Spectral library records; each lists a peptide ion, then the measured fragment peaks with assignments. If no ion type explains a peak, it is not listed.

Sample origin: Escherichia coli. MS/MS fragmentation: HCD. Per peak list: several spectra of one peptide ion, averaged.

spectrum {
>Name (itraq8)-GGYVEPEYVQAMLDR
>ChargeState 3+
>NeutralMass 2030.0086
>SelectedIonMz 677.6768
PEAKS
    136.0762   1000 = imm(Y)
    582.3182   638 = b3
    810.4303   468 = b5
    175.1198   467 = y1
    227.1033   461 = internal-EP
    733.3684   327 = y6
    681.3881   317 = b4
    102.0557   297 = imm(E)
    199.1085   272 = internal-EP-CO
    554.3232   269 = a3
    419.2541   260 = b2
    605.3099   230 = y5
    832.4387   202 = y7
    1221.6002   193 = y10
    995.5020   193 = y8
    1036.5265   192 = b7
    390.1671   147 = internal-PEY
    534.2716   131 = y4
    101.0717   104 = imm(Q)
    305.2104   99 = whole tag
    716.3447   90 = y6-NH3
    362.2322   86 = b1
    653.3937   85 = a4
    1124.5496   84 = y9
    104.0535   82 = imm(M)
    403.2319   82 = y3
    782.4328   77 = a5
    290.1469   65 = y2
    273.1205   64 = y2-NH3
    158.0932   56 = y1-NH3
    228.1353   56 = internal-VQ
    229.1195   50 = internal-VE
    200.1047   49 = internal-QA
    1199.5909   46 = b8
    358.1826   44 = y6-H2O^2+
}
Estimated confidence: 0.99

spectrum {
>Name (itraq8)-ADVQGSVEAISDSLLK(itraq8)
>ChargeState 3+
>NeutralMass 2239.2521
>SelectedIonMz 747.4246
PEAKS
    451.3167   1000 = y1
    564.4015   787 = y2
    491.2757   473 = b2
    1161.6083   472 = b9
    844.4472   452 = b6-H2O
    862.4573   381 = b6
    966.5758   334 = y6
    590.3445   327 = b3
    718.4041   322 = b4
    1090.5677   302 = b8
    229.1190   248 = internal-VE
    102.0557   215 = imm(E)
    764.5174   194 = y4
    961.5255   190 = b7
    305.2106   181 = whole tag
    879.5465   177 = y5
    775.4250   167 = b5
    376.2477   160 = b1
    677.4854   139 = y3
    201.1241   125 = internal-IS
    272.0885   113 = internal-SDS-H2O
    943.5181   104 = b7-H2O
    203.0670   99 = internal-SD
    201.0881   99 = internal-EA
    290.0991   98 = internal-SDS
    101.0716   98 = imm(Q)
    1274.6929   80 = b10
    316.1514   78 = internal-SVE
    1079.6639   78 = y7
    300.1559   73 = internal-VEA
    173.1288   70 = internal-IS-CO
    373.1731   68 = internal-GSVE
}
Estimated confidence: 0.99

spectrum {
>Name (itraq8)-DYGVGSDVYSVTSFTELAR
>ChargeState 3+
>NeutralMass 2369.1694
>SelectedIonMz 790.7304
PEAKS
    136.0766   1000 = imm(Y)
    998.4775   718 = b7
    924.4847   588 = y8
    640.3260   417 = b3
    175.1203   363 = y1
    420.2392   335 = b1
    823.4367   329 = y7
    739.3954   305 = b4
    1110.5879   293 = y10
    1097.5448   248 = b8
    736.4026   236 = y6
    1273.6541   187 = y11
    589.3346   170 = y5
    242.0786   161 = internal-GSD-H2O
    1023.5545   156 = y9
    305.2114   150 = whole tag
    583.3048   144 = b2
    157.0983   142 = internal-GV
    187.1090   136 = internal-SV
    359.2428   122 = y3
    1329.6312   120 = b10-H2O
    159.1146   115 = internal-SV-CO
    260.0894   102 = internal-GSD
    906.4732   95 = y8-H2O
    796.4167   91 = b5
    711.3990   88 = a4
    246.1577   80 = y2
    488.2867   77 = y4
    233.0936   72 = internal-YS-H2O
    129.1033   69 = internal-GV-CO
    102.0560   68 = imm(E)
    251.1040   67 = internal-YS
    158.0935   65 = y1-NH3
}
Estimated confidence: 0.99

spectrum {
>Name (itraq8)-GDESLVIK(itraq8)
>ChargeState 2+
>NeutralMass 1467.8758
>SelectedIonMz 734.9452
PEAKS
    451.3188   1000 = y1
    477.2579   510 = b2
    905.4923   439 = b6
    806.4221   399 = b5
    305.2112   318 = whole tag
    693.3365   244 = b4
    1018.5735   228 = b7
    564.4045   220 = y2
    362.2336   171 = b1
    606.3046   161 = b3
    788.4108   128 = b5-H2O
    778.4285   107 = a5
    675.3251   103 = b4-H2O
    663.4808   92 = y3
}
Estimated confidence: 0.99

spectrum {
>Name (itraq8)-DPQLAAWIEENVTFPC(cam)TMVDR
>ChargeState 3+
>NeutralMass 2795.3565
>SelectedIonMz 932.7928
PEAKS
    159.0931   1000 = imm(W)
    420.2403   724 = b1
    259.0951   583 = internal-EE
    900.5147   537 = b6
    878.3933   465 = y7
    175.1204   460 = y1
    1126.5094   336 = y9
    829.4774   234 = b5
    645.3549   212 = b3
    1086.5988   177 = b7
    1025.4510   155 = y8
    305.2124   134 = whole tag
    101.0722   131 = imm(Q)
    758.4408   129 = b4
    243.1358   118 = internal-IE
    102.0560   105 = imm(E)
    226.1203   105 = internal-PQ
    258.0929   81 = internal-PC(cam)
    104.0540   80 = imm(M)
    215.1410   72 = internal-IE-CO
    201.1248   64 = internal-VT
    244.0951   63 = internal-EN
    258.1263   61 = internal-AW
    241.0839   55 = internal-EE-H2O
    226.0842   54 = internal-EN-H2O
    183.1147   50 = internal-VT-H2O
}
Estimated confidence: 0.99